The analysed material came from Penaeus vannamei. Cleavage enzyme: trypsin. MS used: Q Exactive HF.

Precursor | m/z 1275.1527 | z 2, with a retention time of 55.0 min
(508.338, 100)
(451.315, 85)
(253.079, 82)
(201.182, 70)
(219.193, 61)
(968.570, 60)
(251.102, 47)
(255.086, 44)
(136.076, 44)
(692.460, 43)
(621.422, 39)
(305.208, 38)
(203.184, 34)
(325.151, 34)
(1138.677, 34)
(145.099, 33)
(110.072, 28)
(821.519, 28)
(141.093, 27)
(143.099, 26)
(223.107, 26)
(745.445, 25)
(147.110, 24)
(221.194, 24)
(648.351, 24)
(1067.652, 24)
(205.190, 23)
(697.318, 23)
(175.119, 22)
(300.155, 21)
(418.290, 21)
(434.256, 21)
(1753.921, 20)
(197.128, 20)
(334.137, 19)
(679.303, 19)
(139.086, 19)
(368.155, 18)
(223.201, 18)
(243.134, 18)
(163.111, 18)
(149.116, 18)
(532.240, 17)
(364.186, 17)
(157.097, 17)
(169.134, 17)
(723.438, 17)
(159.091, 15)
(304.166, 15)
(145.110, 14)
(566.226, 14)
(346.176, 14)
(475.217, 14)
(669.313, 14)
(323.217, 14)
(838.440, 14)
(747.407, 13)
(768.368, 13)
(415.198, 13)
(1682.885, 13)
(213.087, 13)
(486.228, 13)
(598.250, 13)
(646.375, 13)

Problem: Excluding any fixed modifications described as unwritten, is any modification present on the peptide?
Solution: Yes, record an iTRAQ 8-plex tag on K21.

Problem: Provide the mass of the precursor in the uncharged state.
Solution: Mass (neutral) 2548.291 Da, computed as (m/z − 1.00728) × 2.

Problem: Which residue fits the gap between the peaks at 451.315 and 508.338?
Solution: The observed gap, 57.023, agrees with the residue mass of glycine (G), 57.021.

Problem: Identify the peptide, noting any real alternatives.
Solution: SYIEGFVASQDDVAVFEALGK(itraq8) 0.99

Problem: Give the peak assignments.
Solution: 136.08 -> imm. Y; 223.11 -> a(2)+; 251.10 -> b(2)+; 300.16 -> internal IEG; 304.17 -> internal GFV; 334.14 -> internal EGF; 346.18 -> b(3)-H2O+; 364.19 -> b(3)+; 451.32 -> y(1)+; 475.22 -> b(4)-H2O+; 508.34 -> y(2)+; 532.24 -> b(5)-H2O+; 621.42 -> y(3)+; 679.30 -> b(6)-H2O+; 692.46 -> y(4)+; 697.32 -> b(6)+; 968.57 -> y(6)+; 1138.68 -> y(8)+; 1682.89 -> y(13)+; 1753.92 -> y(14)+